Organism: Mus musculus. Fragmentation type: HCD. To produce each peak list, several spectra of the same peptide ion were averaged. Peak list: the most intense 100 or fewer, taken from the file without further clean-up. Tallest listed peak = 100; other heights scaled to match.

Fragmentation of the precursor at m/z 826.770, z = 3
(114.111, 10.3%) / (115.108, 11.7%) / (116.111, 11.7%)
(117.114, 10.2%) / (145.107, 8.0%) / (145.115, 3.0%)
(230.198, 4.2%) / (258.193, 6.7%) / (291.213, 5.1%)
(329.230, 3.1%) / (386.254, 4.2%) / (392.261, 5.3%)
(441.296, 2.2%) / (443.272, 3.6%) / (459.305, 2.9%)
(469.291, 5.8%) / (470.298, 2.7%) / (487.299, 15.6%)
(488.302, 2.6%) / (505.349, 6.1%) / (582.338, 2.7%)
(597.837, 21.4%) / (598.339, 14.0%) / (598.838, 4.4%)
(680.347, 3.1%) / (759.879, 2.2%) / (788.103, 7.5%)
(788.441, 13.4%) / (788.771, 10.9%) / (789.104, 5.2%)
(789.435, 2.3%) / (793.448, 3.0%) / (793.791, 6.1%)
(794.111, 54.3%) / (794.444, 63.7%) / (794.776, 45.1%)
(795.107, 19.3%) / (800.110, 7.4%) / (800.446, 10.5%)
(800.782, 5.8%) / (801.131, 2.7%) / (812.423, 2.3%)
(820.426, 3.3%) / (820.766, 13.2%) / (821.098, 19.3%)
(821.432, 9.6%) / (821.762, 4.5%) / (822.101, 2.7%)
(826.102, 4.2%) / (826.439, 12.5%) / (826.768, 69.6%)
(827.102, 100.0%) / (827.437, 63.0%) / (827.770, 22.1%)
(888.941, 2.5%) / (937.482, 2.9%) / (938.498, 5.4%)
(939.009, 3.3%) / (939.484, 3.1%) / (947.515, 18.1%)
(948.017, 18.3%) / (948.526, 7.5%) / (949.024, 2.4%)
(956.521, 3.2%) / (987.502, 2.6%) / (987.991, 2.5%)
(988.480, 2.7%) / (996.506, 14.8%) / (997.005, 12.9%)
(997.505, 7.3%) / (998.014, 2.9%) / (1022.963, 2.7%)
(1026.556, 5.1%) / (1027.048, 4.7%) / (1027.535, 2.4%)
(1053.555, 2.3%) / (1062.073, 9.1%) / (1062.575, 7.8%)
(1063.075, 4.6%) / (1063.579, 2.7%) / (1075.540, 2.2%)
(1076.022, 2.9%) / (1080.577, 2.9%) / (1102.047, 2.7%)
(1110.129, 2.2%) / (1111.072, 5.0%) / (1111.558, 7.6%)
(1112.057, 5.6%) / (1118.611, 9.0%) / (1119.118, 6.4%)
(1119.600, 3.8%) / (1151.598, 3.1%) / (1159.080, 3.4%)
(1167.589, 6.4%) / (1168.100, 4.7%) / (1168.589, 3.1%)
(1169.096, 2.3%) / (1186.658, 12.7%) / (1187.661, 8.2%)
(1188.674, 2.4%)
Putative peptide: (itraq4)-IAGTPGTGGRLS(ph)PENNQVLTK(itraq4) [95%]; (itraq4)-IAGTPGT(ph)GGRLSPENNQVLTK(itraq4) [5%]
Localization is not certain.
PTMs: an iTRAQ 4-plex tag on the N-terminus, phosphorylation on S12 and an iTRAQ 4-plex tag on K21 | Theoretical neutral mass: 2477.2883 Da | Share of listed intensity explained: 83% | Bond coverage: 9 of 20 | Protein match: Transcription initiation factor TFIID subunit 12 (Taf12, Q8VE65) | Position in protein: 40-60 | Species: Mus musculus | Residues whose order the peaks leave open: P5-S12, P13-E14, N15-V18
Explained peaks, taking the likeliest candidate:
m/z 114.111: reporter
m/z 115.108: reporter
m/z 116.111: reporter
m/z 117.114: reporter
m/z 145.107: tag ion
m/z 230.198: a1
m/z 258.193: b1
m/z 291.213: y1
m/z 329.230: b2
m/z 386.254: b3
m/z 392.261: y2
m/z 459.305: a4
m/z 469.291: b4-H2O
m/z 470.298: b4-H2O isotope
m/z 487.299: b4
m/z 488.302: b4 isotope
m/z 505.349: y3
m/z 597.837: b12-H3PO4^2
m/z 598.339: b12-H3PO4^2 isotope
m/z 598.838: b12-H3PO4^2 2nd isotope
m/z 759.879: b14^2
m/z 794.111: parent-H3PO4^3
m/z 794.444: parent-H3PO4^3 isotope
m/z 794.776: parent-H3PO4^3 2nd isotope
m/z 795.107: parent-H3PO4^3 3rd isotope
m/z 820.766: parent-H2O^3
m/z 821.098: parent-H2O^3 isotope
m/z 821.432: parent-H2O^3 2nd isotope
m/z 821.762: parent-H2O^3 3rd isotope
m/z 826.768: parent^3
m/z 827.102: parent^3 isotope
m/z 827.437: parent^3 2nd isotope
m/z 827.770: parent^3 3rd isotope
m/z 888.941: b17-H3PO4^2
m/z 938.498: b18-H3PO4^2
m/z 939.009: b18-H3PO4^2 isotope
m/z 939.484: y16-NH3^2
m/z 947.515: y17-H3PO4^2
m/z 948.017: y17-H3PO4^2 isotope
m/z 948.526: y17-H3PO4^2 2nd isotope
m/z 949.024: y17-H3PO4^2 3rd isotope
m/z 987.502: b18^2
m/z 987.991: y17-NH3^2
m/z 988.480: y17-NH3^2 isotope
m/z 996.506: y17^2
m/z 997.005: y17^2 isotope
m/z 997.505: y17^2 2nd isotope
m/z 998.014: y17^2 3rd isotope
m/z 1026.556: y19-H3PO4^2
m/z 1027.048: y19-H3PO4^2 isotope
m/z 1027.535: y19-H3PO4^2 2nd isotope
m/z 1062.073: y20-H3PO4^2
m/z 1062.575: y20-H3PO4^2 isotope
m/z 1063.075: y20-H3PO4^2 2nd isotope
m/z 1063.579: y20-H3PO4^2 3rd isotope
m/z 1075.540: y19^2
m/z 1102.047: y20-H2O^2
m/z 1111.072: y20^2
m/z 1111.558: y20^2 isotope
m/z 1112.057: y20^2 2nd isotope
m/z 1186.658: y9
m/z 1187.661: y9 isotope
m/z 1188.674: y9 2nd isotope